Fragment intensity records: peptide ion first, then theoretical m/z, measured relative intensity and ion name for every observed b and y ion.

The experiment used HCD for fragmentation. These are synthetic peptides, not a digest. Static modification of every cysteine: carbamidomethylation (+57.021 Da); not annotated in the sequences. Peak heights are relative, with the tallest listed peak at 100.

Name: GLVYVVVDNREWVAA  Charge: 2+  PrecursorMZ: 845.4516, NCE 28
161.092 (7) y2; 171.113 (15) b2
270.181 (51) b3; 433.245 (32) b4
532.313 (44) b5; 622.835 (7) b11^2
631.381 (25) b6; 715.875 (7) b12^2
730.450 (6) b7; 731.383 (4) y6
765.409 (5) b13^2; 800.928 (3) b14^2
845.426 (100) y7; 960.453 (54) y8
1059.522 (62) y9; 1158.590 (60) y10
1244.663 (11) b11; 1257.659 (22) y11
1420.722 (12) y12; 1430.743 (10) b12
1529.811 (4) b13

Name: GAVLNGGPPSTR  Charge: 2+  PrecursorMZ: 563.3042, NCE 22
129.066 (2) b2; 175.119 (3) y1
228.134 (88) b3; 276.167 (4) y2
341.218 (43) b4; 363.199 (5) y3
393.199 (4) y8^2; 449.741 (46) y9^2
455.261 (21) b5; 460.251 (7) y4
499.275 (29) y10^2; 512.283 (9) b6
534.793 (1) y11^2; 557.304 (80) y5
569.304 (13) b7; 614.326 (36) y6
671.347 (81) y7; 785.390 (100) y8
850.442 (1) b10; 898.474 (32) y9
951.489 (1) b11; 997.543 (1) y10

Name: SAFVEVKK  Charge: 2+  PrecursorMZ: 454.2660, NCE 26
147.113 (14) y1; 159.076 (60) b2
275.208 (15) y2; 301.697 (2) y5^2
306.145 (32) b3; 374.276 (17) y3
375.231 (100) y6^2; 405.213 (6) b4
410.750 (25) y7^2; 503.319 (52) y4
534.256 (5) b5; 602.387 (69) y5
633.324 (2) b6; 749.456 (99) y6
820.493 (5) y7